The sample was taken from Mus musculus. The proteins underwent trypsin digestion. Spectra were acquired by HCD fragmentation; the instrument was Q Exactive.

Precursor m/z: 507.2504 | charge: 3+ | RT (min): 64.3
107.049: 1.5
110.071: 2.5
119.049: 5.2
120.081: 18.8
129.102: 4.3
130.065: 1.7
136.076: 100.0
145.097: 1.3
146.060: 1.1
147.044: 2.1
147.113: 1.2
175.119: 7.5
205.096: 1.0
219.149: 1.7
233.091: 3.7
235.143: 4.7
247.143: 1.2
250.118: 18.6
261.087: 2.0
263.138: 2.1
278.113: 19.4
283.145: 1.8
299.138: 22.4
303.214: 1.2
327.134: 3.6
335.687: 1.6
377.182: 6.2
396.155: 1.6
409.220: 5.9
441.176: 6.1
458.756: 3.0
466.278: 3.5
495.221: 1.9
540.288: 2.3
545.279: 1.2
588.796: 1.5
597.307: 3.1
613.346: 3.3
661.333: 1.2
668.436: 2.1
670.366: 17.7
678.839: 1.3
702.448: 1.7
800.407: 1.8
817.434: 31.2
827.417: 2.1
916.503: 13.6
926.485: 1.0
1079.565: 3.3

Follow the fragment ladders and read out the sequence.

A precursor at m/z 507.2504 with charge 3+ means a neutral mass of 1518.729 Da.

y ions: C-terminus first, starting mass water plus a proton (19.018):
y1 175.119: +156.101 = R
y2 303.214: +128.095 = K
y3 466.278: +163.064 = Y
y4 613.346: +147.068 = F
y5 670.366: +57.020 = G
y6 817.434: +147.068 = F
y7 916.503: +99.069 = V
y8 1079.565: +163.062 = Y
Delta mass, final y ion to intact peptide (MH+): 440.17 = unidentified residues

b series (read from the N-terminus; start 1.007, a proton):
b2 327.134: +326.127 = possibly Y + Y
b3 441.176: +114.042 = N

Result: {326.127}NYVFGFYKR, incomplete where a mass is shown.

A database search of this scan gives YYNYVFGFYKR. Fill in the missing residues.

The gap of 326.127 is YY, calculated 326.127.
The whole peptide comes to 1518.730 Da, against 1518.729 measured.

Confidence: very high, 99%
Fragment matches:
| m/z | ion |
|---|---|
| 175.119 | y1+ |
| 303.214 | y2+ |
| 466.278 | y3+ |
| 613.346 | y4+ |
| 670.366 | y5+ |
| 335.687 | y5++ |
| 817.434 | y6+ |
| 409.220 | y6++ |
| 916.503 | y7+ |
| 458.756 | y7++ |
| 1079.565 | y8+ |
| 540.288 | y8++ |
| 597.307 | y9++ |
| 678.839 | y10++ |
| 327.134 | b2+ |
| 441.176 | b3+ |
| 800.407 | y6-NH3+ |
| 588.796 | y9-NH3++ |
| 299.138 | a2+ |
| 205.096 | internal FG |
| 219.149 | internal VF-CO |
| 235.143 | internal YV-CO |
| 247.143 | internal VF |
| 250.118 | internal YN-CO |
| 263.138 | internal YV |
| 278.113 | internal YN |
| 377.182 | internal NYV |
| 120.081 | immonium F |
| 136.076 | immonium Y |